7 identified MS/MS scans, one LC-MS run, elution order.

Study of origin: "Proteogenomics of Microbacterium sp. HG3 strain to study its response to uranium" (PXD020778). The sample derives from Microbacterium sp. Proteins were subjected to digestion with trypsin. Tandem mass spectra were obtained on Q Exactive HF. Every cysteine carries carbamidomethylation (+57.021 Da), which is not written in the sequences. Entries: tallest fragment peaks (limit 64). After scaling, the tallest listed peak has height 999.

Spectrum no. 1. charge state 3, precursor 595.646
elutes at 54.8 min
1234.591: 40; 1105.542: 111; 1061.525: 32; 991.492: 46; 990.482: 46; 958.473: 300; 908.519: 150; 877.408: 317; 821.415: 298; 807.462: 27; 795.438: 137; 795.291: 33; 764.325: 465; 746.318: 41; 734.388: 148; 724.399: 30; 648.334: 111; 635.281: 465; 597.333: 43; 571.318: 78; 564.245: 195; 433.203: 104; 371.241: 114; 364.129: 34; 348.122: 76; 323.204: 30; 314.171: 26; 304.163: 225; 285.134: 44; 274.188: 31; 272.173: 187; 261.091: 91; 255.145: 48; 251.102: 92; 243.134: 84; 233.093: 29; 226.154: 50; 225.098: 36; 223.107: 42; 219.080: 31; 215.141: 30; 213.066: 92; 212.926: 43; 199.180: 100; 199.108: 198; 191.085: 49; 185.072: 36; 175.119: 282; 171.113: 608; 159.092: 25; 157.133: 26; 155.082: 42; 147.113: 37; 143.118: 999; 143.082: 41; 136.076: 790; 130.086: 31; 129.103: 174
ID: TPPKTQAALLEAMEER - near certain
Chemical formula: C76H129N21O26S | Share of listed intensity explained: 45% | Residues whose order the peaks leave open: T1-P2, P3-A7
Matched peaks:
a2: 171.113
y5: 635.281
y6: 764.325
y7: 877.408
y1: 175.119
y2: 304.163
b2: 199.108
y4: 564.245
b9: 908.519
b8: 795.438
y3: 433.203
internal ME: 261.091
internal LE: 243.134
internal PK: 226.154
internal PKTQAA: 597.333
internal AA: 143.082
y6-H2O: 746.318
y9: 1061.525
b7: 724.399
internal LE-CO: 215.141
internal LEA: 314.171
Probably mixed in: AVYSMEFHSYAEVPR, charge 3, m/z 595.95; its peaks: y2 272.173, y3 371.241, y5 571.318, y6 734.388, y7 821.415, y8 958.473, y9 1105.542, y10 1234.591

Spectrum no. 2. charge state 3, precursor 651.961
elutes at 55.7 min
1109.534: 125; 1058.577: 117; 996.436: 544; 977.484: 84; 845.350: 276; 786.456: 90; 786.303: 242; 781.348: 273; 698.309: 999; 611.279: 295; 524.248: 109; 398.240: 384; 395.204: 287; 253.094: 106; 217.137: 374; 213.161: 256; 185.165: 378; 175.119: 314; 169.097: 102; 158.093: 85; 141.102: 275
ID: LPHDVGFDDLM[+15.9949]SSEGYR - very likely
Chemical formula: C84H124N22O30S | Share of listed intensity explained: 60% | Residues whose order the peaks leave open: L1-D9, G15-Y16
Matched peaks:
y6: 698.309
b9: 996.436
y1: 175.119
y5: 611.279
y3: 395.204
y7: 845.350
y7-CH4SO: 781.348
b10: 1109.534
y4: 524.248
internal HD: 253.094
y1-NH3: 158.093

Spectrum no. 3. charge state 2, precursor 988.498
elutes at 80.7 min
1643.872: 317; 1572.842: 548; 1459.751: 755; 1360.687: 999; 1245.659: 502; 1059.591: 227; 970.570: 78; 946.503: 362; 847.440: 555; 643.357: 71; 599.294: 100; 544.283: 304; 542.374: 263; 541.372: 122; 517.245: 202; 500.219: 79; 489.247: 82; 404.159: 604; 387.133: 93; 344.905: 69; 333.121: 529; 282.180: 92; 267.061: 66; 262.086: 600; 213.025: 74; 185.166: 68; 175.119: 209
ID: M[+15.9949]NAALVDGEIVGFVGSGPAR - near certain
Chemical formula: C85H138N24O28S | Share of listed intensity explained: 88% | Residues whose order the peaks leave open: M1-N2, G8-E9, G12-F13, G15-A19
Matched peaks:
y14: 1360.687
y15: 1459.751
b4: 404.159
b2: 262.086
y9: 847.440
y16: 1572.842
b3: 333.121
y13: 1245.659
y10: 946.503
y17: 1643.872
y6: 544.283
y11: 1059.591
y1: 175.119
b5: 517.245
b4-NH3: 387.133
a5: 489.247
b5-NH3: 500.219
y7: 643.357

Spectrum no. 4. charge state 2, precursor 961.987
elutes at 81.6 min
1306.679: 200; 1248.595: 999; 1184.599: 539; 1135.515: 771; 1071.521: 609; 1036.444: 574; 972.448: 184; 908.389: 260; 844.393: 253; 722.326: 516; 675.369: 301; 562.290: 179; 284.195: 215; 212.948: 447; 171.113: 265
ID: LGLEYVIVQADAGAM[+15.9949]GGSR - very likely
Chemical formula: C82H135N23O28S | Share of listed intensity explained: 87% | Residues whose order the peaks leave open: L1-G2, E4-V6, A10-D11, A12-R19
Matched peaks:
y13: 1248.595
y12: 1135.515
y12-CH4SO: 1071.521
y11: 1036.444
y13-CH4SO: 1184.599
y8: 722.326
b6: 675.369
b2: 171.113
y10: 908.389
y10-CH4SO: 844.393
b3: 284.195
y11-CH4SO: 972.448

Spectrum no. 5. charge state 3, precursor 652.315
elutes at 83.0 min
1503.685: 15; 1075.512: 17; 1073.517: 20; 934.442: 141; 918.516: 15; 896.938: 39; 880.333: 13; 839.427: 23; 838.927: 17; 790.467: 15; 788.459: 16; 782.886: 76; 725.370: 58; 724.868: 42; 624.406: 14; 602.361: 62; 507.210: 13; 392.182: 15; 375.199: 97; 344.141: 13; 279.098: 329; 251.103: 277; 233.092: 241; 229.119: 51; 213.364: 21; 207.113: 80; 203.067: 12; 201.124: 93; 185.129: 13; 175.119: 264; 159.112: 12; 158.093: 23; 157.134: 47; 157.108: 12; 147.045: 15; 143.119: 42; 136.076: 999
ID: YDIDSSALRPWFEAER - very likely
Chemical formula: C88H127N23O28 | Share of listed intensity explained: 78% | Residues whose order the peaks leave open: Y1-D2, S5-R9, P10-E13, A14-E15
Matched peaks:
imm Y: 136.076
b2: 279.098
a2: 251.103
y1: 175.119
y7: 934.442
y3: 375.199
internal DI-CO: 201.124
y12^2+i: 725.370
internal DI: 229.119
internal AL-CO: 157.134
y12^2: 724.868
y1-NH3: 158.093
y14^2+i: 839.427
y8-NH3: 1073.517
y14^2: 838.927
b3: 392.182
internal AL: 185.129
b4: 507.210
internal DS: 203.067
y1-H2O: 157.108

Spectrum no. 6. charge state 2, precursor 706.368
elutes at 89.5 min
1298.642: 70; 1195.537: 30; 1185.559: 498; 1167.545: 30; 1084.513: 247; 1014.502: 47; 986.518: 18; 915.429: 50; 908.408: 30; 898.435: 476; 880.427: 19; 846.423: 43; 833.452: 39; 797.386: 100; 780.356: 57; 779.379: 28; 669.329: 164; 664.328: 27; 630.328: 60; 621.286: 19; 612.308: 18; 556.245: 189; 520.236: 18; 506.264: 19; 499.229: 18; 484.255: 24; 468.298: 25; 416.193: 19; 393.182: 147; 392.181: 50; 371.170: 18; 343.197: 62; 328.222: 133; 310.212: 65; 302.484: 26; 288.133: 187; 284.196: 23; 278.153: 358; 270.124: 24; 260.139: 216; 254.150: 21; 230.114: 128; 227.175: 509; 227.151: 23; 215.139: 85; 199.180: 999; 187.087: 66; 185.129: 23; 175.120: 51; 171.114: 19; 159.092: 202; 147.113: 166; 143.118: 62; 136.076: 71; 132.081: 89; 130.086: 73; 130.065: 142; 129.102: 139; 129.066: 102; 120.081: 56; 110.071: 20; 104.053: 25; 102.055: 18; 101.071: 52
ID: ILTWTQLYDMK - near certain
Chemical formula: C66H102N14O18S | Share of listed intensity explained: 82% | Residues whose order the peaks leave open: none
Matched peaks:
a2: 199.180
b2: 227.175
y9: 1185.559
y7: 898.435
y2: 278.153
y8: 1084.513
internal TW-CO: 260.139
imm W: 159.092
y4: 556.245
internal TW: 288.133
y1: 147.113
y5: 669.329
y3: 393.182
y1-H2O: 129.102
b3: 328.222
internal TQ: 230.114
y6: 797.386
internal LT: 215.139
y1-NH3: 130.086
imm Y: 136.076
y10: 1298.642
b3-H2O: 310.212
internal TQL: 343.197
y6-NH3: 780.356
imm Q: 101.071
internal LYD: 392.181
y9-H2O: 1167.545
y6-H2O: 779.379
imm M: 104.053
internal TW-H2O: 270.124
y7-H2O: 880.427
internal WTQ: 416.193
internal TQLY: 506.264

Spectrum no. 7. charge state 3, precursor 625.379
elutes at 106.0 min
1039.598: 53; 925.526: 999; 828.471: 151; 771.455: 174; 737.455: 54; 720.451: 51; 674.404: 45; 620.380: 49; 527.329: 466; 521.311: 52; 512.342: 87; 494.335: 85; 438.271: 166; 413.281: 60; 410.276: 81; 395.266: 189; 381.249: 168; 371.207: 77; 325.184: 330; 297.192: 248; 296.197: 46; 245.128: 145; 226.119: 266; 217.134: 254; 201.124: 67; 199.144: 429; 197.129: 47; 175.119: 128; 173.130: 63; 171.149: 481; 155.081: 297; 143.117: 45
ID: VVVTLPGAVLPGPFPIAAR - near certain
Chemical formula: C90H148N22O21 | Share of listed intensity explained: 83% | Residues whose order the peaks leave open: V3-L5, P6-A8, V9-L10, P15-A18
Matched peaks:
y9: 925.526
a2: 171.149
y5: 527.329
b2: 199.144
internal PGAV: 325.184
internal PG: 155.081
internal PGA: 226.119
internal PF-CO: 217.134
y7: 771.455
b4-H2O: 381.249
internal PGAVL: 438.271
y8: 828.471
internal PF: 245.128
y1: 175.119
b5: 512.342
b5-H2O: 494.335
internal VT: 201.124
internal VT-CO: 173.130
b8: 737.455
y6: 674.404